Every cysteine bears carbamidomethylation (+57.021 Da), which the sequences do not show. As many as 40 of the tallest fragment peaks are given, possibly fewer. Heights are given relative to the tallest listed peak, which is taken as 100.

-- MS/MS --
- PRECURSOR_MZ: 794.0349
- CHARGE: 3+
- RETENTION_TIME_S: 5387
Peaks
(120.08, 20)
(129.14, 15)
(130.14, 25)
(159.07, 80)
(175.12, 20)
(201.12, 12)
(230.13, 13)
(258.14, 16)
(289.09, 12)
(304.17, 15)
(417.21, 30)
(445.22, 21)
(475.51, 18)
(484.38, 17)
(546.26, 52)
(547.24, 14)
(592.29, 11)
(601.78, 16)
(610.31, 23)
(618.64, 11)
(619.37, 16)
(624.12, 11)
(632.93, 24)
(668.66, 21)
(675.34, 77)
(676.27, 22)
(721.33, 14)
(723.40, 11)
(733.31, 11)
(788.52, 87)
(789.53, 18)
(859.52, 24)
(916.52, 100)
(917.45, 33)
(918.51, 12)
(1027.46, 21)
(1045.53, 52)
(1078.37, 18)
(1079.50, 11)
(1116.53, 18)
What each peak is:
- 916.52: y8
- 159.07: W immonium
- 675.34: y5
- 546.26: y4
- 1045.53: y9
- 917.45: y8 isotope
- 417.21: y3
- 859.52: y7
- 632.93: b10(2+)
- 676.27: y5 isotope
- 445.22: b4
- 1027.46: y9-18
- 668.66: b11(2+)
- 120.08: F immonium
- 175.12: y1
- 1116.53: y10
- 1078.37: b9
- 304.17: y2
- 547.24: y4 isotope
- 721.33: b6
- 289.09: b2
- 733.31: b12(2+)
- 1079.50: b9 isotope
- 592.29: b5
Best hit: CKGVFENDQWAEGALEEIER
Confidence in the match: 99%
Mods: only the fixed ones; Chemical formula: C102H154N28O36S; Monoisotopic mass: 2379.0801 Da; Precursor mass error: +1.2 ppm; Intensity explained: 69%; Bonds covered: 14 of 19; Observed mass: 2379.083 Da

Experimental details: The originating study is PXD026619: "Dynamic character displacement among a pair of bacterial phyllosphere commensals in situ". Organisms in this study: Rhizobium sp. Leaf68 and Sphingomonas sp. Leaf257. Digestion: trypsin. Spectra were acquired by HCD fragmentation; the instrument was Orbitrap Fusion. Expect fragment mass errors of up to 0.5 m/z.